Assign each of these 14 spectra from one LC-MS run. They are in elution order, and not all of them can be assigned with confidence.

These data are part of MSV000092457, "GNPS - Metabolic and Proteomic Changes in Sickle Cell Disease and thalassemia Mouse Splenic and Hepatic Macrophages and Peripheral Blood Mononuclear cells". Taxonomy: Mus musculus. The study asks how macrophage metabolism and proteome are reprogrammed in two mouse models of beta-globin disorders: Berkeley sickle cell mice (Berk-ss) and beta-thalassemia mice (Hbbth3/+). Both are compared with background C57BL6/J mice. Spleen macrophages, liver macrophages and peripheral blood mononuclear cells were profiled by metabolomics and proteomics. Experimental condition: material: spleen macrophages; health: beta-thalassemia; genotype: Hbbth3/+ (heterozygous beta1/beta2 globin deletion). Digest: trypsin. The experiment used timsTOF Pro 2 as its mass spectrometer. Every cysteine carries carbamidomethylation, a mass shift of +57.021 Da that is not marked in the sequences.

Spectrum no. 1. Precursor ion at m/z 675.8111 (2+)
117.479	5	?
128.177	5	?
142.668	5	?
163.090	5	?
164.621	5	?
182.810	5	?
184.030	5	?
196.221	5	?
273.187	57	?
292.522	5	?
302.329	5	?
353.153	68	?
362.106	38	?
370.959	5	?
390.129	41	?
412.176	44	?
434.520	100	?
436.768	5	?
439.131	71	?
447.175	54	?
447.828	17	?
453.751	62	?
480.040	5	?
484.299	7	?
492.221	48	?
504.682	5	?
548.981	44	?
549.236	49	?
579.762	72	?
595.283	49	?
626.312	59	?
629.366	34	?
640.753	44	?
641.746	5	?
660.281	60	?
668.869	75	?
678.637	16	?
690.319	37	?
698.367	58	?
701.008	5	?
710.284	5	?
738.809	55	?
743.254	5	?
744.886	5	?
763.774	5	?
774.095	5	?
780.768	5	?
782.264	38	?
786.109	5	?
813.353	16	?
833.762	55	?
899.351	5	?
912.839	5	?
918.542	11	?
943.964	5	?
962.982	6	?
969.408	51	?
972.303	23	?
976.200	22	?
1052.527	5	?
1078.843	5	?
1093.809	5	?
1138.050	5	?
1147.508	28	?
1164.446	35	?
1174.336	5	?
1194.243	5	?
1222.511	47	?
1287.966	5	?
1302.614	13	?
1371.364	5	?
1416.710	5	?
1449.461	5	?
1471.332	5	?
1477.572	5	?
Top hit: unknown
Precursor neutral mass: 1349.608 Da

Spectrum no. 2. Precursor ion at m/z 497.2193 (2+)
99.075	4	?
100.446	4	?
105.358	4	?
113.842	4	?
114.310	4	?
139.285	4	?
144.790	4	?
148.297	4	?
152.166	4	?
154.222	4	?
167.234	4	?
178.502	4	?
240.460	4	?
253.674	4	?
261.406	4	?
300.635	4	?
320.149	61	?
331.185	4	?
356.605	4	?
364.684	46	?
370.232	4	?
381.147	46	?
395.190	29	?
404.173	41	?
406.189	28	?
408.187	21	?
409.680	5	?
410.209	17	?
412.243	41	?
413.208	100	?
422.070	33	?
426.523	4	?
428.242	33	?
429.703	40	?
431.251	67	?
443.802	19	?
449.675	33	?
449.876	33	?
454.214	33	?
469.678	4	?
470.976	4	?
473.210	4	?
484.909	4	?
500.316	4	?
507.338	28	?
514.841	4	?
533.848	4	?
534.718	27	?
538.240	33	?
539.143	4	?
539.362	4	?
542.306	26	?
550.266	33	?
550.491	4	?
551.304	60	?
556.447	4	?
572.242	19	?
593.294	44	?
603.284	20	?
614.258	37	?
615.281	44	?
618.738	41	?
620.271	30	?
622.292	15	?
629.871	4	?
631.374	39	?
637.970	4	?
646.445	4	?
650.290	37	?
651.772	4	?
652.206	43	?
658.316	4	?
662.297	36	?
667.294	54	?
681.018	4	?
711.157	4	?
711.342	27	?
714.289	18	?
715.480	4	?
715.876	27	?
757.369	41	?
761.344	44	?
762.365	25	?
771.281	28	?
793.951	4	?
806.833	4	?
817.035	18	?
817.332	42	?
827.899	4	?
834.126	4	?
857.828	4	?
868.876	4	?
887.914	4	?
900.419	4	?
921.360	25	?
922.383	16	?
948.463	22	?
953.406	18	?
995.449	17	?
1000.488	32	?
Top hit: no confident match
Precursor neutral mass: 992.424 Da

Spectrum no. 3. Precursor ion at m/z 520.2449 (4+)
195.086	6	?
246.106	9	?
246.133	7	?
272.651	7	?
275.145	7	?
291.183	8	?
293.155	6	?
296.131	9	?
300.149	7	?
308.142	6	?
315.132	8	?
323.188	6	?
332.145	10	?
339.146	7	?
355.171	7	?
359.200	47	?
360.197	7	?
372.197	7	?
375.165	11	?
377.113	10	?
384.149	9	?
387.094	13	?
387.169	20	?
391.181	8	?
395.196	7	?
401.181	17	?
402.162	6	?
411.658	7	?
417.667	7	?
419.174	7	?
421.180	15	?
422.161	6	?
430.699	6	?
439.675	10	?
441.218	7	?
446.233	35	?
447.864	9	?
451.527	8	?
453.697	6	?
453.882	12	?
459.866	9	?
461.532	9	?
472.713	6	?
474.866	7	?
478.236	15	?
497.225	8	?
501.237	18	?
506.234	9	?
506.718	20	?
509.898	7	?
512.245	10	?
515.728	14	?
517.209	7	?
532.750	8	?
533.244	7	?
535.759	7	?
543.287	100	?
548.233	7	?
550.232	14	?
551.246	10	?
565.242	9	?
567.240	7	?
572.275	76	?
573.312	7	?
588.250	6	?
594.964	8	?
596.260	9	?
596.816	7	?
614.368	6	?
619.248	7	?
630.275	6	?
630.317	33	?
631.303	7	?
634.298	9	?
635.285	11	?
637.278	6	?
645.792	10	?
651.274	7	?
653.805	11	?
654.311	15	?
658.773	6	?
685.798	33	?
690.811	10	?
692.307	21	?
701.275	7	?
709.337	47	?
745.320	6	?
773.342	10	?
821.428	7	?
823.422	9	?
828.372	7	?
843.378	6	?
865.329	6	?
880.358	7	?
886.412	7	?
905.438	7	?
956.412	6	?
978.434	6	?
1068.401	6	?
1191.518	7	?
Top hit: unassigned
Precursor neutral mass: 2076.950 Da

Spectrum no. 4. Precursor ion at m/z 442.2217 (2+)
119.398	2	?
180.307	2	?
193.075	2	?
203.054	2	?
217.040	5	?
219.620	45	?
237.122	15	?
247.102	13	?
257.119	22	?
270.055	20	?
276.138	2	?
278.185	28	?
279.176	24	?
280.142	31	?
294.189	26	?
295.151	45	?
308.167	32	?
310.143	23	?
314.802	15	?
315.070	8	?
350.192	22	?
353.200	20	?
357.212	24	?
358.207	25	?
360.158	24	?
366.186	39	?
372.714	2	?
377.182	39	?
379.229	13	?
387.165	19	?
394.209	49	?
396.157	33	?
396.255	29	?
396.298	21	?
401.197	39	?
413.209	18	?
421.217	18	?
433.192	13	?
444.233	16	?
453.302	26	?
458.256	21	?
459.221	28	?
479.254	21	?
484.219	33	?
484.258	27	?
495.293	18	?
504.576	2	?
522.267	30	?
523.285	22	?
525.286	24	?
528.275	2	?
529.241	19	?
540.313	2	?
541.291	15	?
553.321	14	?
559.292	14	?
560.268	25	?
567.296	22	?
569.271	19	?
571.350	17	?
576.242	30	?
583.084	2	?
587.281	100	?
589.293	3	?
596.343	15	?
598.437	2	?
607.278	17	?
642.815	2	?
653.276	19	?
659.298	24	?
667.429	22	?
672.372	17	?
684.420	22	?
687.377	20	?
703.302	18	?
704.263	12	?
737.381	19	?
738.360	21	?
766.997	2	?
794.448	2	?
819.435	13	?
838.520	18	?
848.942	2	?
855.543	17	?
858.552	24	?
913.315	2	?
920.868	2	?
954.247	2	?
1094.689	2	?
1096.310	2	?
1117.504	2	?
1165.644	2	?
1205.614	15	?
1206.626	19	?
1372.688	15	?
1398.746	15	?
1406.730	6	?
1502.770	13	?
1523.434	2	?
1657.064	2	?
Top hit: no confident match
Precursor neutral mass: 882.429 Da

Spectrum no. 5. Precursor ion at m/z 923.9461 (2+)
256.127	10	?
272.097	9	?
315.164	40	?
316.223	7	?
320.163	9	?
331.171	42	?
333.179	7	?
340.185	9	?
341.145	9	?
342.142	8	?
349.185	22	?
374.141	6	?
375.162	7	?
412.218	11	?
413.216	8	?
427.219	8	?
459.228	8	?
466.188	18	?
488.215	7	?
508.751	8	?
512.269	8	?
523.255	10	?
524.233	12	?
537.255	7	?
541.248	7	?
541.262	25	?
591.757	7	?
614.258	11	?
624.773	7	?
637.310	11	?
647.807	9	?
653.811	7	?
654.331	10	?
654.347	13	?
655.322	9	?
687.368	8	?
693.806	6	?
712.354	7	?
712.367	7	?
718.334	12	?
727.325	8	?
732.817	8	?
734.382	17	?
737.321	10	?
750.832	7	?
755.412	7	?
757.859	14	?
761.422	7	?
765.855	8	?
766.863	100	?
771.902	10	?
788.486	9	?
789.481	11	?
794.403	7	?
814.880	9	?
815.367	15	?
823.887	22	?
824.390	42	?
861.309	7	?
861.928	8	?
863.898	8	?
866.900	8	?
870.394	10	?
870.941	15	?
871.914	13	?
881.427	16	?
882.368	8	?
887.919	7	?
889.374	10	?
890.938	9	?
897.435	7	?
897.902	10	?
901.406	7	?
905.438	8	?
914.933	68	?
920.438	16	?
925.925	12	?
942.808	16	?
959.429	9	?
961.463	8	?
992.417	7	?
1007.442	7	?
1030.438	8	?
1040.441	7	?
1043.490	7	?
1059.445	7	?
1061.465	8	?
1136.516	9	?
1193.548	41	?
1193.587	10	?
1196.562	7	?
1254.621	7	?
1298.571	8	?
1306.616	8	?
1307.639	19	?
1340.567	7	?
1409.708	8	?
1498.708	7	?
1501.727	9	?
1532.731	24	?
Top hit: unidentified
Precursor neutral mass: 1845.878 Da

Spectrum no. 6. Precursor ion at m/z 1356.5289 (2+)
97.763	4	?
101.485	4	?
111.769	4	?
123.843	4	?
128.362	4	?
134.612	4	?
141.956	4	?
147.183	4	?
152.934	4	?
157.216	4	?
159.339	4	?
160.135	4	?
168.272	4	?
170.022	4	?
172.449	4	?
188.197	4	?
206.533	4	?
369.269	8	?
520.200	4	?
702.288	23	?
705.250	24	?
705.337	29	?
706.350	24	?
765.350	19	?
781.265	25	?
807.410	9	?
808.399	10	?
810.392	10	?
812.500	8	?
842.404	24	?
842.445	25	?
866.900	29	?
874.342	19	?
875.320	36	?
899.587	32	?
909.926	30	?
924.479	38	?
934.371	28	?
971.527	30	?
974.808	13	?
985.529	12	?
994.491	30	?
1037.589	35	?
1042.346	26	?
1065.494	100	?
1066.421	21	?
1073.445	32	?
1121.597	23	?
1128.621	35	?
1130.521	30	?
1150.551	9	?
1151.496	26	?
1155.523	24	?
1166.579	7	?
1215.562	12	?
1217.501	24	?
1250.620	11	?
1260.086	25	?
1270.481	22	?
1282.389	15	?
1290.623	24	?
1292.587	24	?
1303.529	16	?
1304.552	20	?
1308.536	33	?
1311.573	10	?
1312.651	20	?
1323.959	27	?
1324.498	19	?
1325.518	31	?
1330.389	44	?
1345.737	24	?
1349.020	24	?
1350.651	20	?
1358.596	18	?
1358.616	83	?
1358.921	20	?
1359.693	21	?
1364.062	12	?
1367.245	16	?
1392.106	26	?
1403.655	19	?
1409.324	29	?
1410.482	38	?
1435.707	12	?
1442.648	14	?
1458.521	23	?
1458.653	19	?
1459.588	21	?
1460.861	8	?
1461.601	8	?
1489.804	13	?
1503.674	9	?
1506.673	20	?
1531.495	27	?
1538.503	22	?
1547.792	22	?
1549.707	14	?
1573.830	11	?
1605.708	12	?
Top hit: no reliable match
Precursor neutral mass: 2711.043 Da

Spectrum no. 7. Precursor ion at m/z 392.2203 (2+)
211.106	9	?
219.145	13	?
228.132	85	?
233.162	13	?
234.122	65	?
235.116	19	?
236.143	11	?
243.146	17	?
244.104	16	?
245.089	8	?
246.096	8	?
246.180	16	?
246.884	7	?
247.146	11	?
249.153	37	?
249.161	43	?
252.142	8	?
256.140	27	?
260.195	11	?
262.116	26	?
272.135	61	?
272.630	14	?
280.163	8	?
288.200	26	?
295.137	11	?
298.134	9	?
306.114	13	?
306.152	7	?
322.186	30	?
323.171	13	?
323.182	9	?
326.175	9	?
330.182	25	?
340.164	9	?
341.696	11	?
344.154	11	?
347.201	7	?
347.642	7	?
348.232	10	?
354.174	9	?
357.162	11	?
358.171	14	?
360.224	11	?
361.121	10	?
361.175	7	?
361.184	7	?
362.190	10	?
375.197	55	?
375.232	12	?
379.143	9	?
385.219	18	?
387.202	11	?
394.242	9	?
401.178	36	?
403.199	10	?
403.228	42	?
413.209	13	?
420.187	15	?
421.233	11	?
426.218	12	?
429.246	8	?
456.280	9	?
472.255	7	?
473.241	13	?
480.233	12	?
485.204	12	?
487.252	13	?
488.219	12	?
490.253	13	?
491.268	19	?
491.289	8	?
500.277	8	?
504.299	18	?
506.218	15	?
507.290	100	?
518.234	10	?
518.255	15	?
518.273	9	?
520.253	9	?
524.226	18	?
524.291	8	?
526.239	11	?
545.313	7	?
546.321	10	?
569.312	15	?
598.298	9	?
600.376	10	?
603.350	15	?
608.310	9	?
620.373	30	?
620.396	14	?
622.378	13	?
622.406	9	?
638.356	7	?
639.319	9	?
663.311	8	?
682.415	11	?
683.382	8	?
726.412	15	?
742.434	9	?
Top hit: no peptide assigned
Precursor neutral mass: 782.426 Da

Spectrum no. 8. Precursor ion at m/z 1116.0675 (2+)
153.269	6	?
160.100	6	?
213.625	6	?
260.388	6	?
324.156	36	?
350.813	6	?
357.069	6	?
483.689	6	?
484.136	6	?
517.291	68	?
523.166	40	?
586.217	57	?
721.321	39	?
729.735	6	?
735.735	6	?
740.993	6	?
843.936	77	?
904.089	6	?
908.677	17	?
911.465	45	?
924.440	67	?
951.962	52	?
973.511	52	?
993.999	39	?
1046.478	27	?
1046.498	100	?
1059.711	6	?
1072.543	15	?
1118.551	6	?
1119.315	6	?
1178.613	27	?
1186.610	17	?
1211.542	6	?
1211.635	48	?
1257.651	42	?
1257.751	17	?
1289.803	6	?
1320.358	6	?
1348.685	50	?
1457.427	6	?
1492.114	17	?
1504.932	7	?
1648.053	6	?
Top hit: unknown
Precursor neutral mass: 2230.120 Da

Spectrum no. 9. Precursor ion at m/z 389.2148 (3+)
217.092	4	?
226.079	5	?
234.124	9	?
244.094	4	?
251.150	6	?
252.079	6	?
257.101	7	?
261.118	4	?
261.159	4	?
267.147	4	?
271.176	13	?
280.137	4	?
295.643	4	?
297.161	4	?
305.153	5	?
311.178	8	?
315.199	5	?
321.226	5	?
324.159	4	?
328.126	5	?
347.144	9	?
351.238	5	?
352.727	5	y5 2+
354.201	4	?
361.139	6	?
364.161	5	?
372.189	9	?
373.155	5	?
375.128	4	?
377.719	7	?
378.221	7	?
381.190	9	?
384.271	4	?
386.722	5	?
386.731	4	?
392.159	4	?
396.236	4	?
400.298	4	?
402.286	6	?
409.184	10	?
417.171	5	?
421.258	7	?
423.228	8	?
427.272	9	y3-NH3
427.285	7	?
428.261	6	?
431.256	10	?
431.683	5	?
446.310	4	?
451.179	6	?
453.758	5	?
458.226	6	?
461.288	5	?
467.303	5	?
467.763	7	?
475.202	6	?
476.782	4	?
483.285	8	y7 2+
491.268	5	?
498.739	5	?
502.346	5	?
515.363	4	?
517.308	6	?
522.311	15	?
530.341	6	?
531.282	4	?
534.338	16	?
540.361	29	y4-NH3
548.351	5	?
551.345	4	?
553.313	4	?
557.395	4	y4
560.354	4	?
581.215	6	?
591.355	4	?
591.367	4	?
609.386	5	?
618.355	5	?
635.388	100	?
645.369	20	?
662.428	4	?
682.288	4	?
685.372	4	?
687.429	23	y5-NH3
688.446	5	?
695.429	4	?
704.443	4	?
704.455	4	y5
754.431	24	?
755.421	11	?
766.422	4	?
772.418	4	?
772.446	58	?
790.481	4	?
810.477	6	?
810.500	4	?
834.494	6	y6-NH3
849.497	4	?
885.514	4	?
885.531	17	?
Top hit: AENFFILRR [0.30]
Precursor neutral mass: 1164.623 Da

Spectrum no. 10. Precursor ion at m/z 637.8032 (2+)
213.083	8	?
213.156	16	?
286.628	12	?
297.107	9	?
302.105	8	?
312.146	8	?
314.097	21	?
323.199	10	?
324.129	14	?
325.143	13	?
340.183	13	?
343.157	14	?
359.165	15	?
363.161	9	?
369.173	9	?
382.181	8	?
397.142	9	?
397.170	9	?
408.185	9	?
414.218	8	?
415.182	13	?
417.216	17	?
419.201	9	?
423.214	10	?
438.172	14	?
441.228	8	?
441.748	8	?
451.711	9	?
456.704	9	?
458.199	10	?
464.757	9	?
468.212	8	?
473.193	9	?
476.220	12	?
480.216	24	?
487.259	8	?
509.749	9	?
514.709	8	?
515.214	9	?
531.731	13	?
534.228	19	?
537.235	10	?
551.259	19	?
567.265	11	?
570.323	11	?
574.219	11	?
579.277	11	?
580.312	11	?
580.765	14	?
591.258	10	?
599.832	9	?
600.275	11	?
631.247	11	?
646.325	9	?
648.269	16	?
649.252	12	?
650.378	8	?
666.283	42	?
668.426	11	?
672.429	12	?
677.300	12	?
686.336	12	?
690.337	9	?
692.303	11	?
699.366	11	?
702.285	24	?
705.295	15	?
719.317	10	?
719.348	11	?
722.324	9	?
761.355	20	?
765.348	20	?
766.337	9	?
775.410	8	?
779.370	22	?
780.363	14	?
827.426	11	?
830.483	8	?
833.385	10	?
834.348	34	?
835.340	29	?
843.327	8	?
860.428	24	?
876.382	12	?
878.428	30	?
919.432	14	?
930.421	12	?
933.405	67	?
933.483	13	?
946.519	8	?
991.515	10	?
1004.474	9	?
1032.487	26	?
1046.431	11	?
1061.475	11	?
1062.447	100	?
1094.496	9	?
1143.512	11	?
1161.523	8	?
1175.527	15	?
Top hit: no reliable match
Precursor neutral mass: 1273.592 Da

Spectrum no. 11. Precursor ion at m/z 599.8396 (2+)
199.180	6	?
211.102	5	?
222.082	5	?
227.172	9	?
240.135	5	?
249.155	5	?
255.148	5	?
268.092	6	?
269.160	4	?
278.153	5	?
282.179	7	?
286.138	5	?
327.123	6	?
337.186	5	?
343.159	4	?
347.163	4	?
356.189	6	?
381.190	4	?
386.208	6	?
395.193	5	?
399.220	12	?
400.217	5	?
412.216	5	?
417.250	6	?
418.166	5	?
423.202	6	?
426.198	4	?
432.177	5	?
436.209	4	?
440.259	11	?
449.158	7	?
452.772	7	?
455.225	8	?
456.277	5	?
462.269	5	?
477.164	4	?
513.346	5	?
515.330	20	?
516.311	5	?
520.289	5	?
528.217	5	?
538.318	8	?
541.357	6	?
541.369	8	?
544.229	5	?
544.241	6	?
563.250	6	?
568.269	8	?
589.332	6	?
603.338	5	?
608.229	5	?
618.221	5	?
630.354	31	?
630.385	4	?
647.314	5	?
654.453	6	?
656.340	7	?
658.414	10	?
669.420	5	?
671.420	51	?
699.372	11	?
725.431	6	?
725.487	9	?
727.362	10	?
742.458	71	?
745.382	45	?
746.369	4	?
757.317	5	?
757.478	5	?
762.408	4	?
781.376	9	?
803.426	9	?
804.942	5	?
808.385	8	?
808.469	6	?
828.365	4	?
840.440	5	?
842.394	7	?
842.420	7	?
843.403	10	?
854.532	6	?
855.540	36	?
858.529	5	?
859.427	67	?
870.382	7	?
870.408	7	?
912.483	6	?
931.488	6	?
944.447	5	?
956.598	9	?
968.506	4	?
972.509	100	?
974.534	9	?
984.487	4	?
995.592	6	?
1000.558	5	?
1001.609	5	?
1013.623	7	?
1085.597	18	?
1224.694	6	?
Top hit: no confident match
Precursor neutral mass: 1197.665 Da

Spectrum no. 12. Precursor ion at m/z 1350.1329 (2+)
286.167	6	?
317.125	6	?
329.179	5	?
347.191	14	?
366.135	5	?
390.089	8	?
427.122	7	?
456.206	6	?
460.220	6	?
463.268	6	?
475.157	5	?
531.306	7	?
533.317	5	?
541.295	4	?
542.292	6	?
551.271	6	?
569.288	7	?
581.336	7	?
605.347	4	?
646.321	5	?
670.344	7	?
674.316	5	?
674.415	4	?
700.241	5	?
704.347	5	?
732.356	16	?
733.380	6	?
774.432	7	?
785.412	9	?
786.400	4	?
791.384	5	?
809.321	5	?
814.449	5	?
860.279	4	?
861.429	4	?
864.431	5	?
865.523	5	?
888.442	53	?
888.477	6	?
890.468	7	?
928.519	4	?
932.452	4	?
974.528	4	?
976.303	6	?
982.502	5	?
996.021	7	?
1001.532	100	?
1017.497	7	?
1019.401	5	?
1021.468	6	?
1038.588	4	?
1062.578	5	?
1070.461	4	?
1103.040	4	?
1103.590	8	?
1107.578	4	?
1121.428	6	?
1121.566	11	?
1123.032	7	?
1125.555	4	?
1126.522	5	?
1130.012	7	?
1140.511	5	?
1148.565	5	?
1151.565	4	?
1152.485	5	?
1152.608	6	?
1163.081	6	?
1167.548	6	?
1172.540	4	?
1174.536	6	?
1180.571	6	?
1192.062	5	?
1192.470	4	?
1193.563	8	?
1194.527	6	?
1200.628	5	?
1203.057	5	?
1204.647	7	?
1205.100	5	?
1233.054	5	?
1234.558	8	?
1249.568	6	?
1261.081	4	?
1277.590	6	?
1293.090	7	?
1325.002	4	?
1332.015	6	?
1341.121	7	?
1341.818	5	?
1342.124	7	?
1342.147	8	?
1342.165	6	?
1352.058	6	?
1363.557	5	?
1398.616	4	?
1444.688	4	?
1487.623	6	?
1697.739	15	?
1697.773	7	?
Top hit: no confident match
Precursor neutral mass: 2698.251 Da
Part of the spectrum fits: SPDVGLYGVIPECGETYQSDLAEAK/2 at m/z 1349.63, with y3 (347.191) | b5 (456.206) | b7 (732.356) | y8 (861.429) | b9 (888.442) | b10 (1001.532) | y15 (1697.739)

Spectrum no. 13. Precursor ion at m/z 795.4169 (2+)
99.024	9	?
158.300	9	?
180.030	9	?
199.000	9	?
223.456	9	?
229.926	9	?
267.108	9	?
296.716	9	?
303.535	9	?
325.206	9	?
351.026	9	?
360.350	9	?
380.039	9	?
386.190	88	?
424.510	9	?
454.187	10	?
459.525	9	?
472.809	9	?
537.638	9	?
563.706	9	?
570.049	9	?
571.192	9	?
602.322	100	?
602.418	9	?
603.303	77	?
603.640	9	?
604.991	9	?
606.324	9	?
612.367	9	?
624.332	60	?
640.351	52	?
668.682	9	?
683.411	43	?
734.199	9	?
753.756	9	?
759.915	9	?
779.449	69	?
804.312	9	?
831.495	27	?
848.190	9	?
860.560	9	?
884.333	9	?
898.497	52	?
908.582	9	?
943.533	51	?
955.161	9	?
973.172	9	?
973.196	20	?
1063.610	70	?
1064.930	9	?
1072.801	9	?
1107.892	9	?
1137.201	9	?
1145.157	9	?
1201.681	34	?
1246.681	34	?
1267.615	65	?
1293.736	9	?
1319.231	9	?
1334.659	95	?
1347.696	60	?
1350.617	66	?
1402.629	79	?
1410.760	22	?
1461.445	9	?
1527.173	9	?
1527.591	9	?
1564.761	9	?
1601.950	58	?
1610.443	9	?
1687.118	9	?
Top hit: unassigned
Precursor neutral mass: 1588.819 Da

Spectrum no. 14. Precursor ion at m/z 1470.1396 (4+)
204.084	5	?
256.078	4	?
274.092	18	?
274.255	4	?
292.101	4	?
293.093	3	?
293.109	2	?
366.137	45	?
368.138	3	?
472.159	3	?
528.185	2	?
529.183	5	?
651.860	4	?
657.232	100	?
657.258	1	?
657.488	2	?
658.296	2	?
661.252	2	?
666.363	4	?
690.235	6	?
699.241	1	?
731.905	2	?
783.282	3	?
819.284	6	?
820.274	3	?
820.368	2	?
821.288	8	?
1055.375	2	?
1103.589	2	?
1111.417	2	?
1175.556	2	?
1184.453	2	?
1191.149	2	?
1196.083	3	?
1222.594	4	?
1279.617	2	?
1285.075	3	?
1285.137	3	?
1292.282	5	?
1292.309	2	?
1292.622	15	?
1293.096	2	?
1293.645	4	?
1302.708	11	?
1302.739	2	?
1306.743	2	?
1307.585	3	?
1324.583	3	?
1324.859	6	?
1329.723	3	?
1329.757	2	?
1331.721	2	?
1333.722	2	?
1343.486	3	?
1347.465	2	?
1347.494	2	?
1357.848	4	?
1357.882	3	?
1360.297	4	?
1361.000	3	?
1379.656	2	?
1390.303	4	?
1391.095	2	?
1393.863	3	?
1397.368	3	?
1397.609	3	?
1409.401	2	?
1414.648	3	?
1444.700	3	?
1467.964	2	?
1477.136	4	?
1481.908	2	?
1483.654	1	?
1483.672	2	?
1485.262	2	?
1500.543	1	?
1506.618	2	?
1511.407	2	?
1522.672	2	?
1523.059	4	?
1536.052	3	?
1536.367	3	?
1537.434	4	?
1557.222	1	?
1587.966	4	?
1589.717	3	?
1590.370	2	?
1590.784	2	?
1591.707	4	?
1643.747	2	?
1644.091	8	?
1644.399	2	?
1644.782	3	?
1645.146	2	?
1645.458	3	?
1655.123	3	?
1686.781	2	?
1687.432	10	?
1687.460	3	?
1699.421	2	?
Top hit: none found
Precursor neutral mass: 5876.529 Da